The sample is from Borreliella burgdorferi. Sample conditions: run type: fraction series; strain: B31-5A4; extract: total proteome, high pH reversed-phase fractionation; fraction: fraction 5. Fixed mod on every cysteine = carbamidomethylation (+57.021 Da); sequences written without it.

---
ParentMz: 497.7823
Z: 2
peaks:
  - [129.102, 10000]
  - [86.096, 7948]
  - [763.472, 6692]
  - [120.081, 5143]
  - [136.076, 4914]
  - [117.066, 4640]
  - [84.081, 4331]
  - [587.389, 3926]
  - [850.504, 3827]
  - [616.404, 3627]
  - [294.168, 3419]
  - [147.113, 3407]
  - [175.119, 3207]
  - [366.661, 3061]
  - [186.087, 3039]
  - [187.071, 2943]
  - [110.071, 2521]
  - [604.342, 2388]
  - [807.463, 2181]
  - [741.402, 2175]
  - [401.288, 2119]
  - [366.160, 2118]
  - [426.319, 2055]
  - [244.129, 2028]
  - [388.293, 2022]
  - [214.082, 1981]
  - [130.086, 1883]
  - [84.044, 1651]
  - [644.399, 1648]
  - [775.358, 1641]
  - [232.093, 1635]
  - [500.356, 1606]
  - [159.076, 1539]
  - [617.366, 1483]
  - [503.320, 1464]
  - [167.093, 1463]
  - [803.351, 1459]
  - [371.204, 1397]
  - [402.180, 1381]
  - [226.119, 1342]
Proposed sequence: none found
Neutral mass: 993.550 Da